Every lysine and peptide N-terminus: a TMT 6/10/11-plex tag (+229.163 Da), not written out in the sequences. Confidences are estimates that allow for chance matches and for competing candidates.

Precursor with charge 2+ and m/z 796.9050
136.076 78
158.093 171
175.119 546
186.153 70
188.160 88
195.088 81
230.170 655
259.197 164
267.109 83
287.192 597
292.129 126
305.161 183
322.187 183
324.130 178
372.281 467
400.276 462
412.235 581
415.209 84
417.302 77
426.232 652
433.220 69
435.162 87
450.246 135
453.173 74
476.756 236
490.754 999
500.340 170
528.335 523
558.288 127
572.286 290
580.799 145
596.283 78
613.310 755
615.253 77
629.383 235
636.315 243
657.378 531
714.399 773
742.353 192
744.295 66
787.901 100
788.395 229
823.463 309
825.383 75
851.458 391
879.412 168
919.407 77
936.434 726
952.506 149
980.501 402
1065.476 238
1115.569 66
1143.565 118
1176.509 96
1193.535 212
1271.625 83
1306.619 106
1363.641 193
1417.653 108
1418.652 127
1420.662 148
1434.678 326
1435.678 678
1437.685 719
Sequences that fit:
* GLQEGHEYQFR (prob. 99%)
Molecular formula: C68[13C]4H106N19[15N]O21; Theoretical neutral mass: 1591.7946 Da; Error: +0.5 ppm; Intensity explained: 77%; Protein: Bent, isoform F (bt, D1YSG0); Position in protein: 3063-3073; Organism: Drosophila melanogaster; Neutral mass: 1591.795 Da
Marked peaks: 490.75 is b7^2+, 714.40 is b5, 613.31 is y4, 936.43 is y7, 230.17 is whole tag, 426.23 is b6^2+, 287.19 is b1, 175.12 is y1, 657.38 is b4, 528.34 is b3, 372.28 is a2, 400.28 is b2, 980.50 is b7, 851.46 is b6, 823.46 is a6, 572.29 is b8^2+, 636.32 is b9^2+, 1065.48 is y8, 629.38 is a4, 788.40 is prec-NH3^2+, 1193.54 is y9, 742.35 is y5, 322.19 is y2, 305.16 is y2-NH3, 324.13 is EGH internal, 158.09 is y1-NH3, 500.34 is a3, 879.41 is y6, 259.20 is a1, 952.51 is a7, 450.25 is y3, 292.13 is YQ internal, 1143.57 is b8, 1306.62 is y10, 787.90 is prec-H2O^2+, 1176.51 is y9-NH3, 1271.63 is b9, 267.11 is HE internal, 195.09 is GH internal, 136.08 is Imm-Y, 596.28 is y4-NH3, 919.41 is y7-NH3, 453.17 is EGHE internal, 433.22 is y3-NH3, 1115.57 is a8

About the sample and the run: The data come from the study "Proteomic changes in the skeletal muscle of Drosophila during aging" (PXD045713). Species of origin: Drosophila melanogaster. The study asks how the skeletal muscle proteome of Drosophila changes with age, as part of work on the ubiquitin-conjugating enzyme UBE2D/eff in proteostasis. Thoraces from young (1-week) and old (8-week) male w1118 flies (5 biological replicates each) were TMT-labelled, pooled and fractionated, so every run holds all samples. Sample details: run type: fraction series; strain: w1118; material: thorax (skeletal muscle), male; mixed conditions: age 1 week and 8 weeks; fraction: 9. The digest was prepared with trypsin. Recorded with HCD fragmentation (instrument: Orbitrap Fusion).